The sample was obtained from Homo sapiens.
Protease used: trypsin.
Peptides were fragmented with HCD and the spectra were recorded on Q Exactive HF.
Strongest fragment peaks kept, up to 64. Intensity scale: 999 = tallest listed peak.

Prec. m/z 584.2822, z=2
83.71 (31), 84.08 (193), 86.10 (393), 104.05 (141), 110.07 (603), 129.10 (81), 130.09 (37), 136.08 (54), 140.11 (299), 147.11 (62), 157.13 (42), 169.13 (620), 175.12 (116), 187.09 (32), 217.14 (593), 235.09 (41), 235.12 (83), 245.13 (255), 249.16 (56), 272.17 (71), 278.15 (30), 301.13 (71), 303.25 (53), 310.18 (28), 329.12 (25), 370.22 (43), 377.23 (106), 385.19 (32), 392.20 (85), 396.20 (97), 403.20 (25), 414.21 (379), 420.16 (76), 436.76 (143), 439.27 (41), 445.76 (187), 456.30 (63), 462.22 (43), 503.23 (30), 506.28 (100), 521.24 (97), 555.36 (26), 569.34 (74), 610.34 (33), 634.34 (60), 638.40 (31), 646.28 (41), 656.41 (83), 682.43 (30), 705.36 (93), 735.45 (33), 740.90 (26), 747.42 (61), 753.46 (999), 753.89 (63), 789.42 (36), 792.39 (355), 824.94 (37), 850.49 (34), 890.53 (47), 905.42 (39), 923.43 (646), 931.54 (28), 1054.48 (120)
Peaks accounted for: 147.11 y1 +K; 278.15 y2 +M; 392.20 y3 +N; 521.24 y4 +E; 705.36 y5 +K(+56.03); 792.39 y6 +S; 923.43 y7 +M; 462.22 y7(2+); 1054.48 y8 +M; 245.13 b2 +LM; 129.10 y1-H2O; 130.09 y1-NH3; 503.23 y4-H2O; 905.42 y7-H2O; 217.14 a2; 385.19 int MSK(+56.03)-H2O; 403.20 int MSK(+56.03); 84.08 imm. K-NH3; 86.10 imm. L/I; 104.05 imm. M
Best hit: LMMSK(+56.03)ENMK
Confidence in the match: 90%
Mods: propionylation on K5 | Elemental formula: C48H86N12O15S3 | Theoretical neutral mass: 1166.5498 Da | Precursor error: +0.1 ppm | Explained intensity: 39% | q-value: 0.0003 | Order not fixed by the main ion series: none